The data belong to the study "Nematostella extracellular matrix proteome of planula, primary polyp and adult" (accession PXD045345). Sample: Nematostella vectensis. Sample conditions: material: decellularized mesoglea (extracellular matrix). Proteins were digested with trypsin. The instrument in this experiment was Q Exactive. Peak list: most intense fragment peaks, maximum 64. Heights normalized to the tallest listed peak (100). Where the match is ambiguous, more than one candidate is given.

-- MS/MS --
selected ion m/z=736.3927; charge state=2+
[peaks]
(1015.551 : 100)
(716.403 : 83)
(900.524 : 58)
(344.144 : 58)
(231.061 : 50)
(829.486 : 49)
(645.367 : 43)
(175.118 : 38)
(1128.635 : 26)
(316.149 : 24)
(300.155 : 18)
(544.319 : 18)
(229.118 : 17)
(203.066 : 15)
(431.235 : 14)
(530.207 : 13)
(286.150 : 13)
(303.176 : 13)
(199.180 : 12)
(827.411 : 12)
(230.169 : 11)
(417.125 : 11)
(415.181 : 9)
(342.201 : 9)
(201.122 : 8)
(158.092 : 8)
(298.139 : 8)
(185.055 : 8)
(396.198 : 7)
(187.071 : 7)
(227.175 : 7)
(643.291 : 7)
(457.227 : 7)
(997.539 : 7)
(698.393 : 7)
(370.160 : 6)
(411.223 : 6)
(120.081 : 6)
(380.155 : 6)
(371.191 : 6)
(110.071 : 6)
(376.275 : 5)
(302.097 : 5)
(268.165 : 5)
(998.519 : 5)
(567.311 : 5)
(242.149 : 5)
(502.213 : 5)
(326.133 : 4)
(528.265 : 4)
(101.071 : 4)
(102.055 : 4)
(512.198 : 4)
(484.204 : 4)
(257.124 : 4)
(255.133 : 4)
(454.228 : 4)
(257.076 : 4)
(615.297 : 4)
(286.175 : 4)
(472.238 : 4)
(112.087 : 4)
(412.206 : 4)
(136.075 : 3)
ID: DDLIDALATLQQR (confidence 0.99)
Mods: none | Monoisotopic mass: 1470.7678 Da | Intensity explained: 83% | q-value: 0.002 | Neutral mass: 1470.771 Da | Order taken from the database: none
What each peak is:
  101.071 imm. Q
  112.087 imm. R-NH3
  158.092 y(1)-NH3
  175.118 y(1)
  187.071 internal DA
  199.180 internal LI-CO
  201.122 internal DL-CO
  203.066 a(2)
  227.175 internal LI
  229.118 internal DL
  231.061 b(2)
  242.149 internal LQ
  257.124 internal QQ
  268.165 internal LAT-H2O
  286.150 y(2)-NH3
  286.175 internal LAT
  300.155 internal IDA
  303.176 y(2)
  316.149 a(3)
  326.133 b(3)-H2O
  342.201 internal DLI
  344.144 b(3)
  371.191 internal DALA
  431.235 y(3)
  457.227 b(4)
  544.319 y(4)
  615.297 a(6)
  643.291 b(6)
  645.367 y(5)
  698.393 y(6)-H2O
  716.403 y(6)
  827.411 b(8)
  829.486 y(7)
  900.524 y(8)
  997.539 y(9)-H2O
  998.519 y(9)-NH3
  1015.551 y(9)
  1128.635 y(10)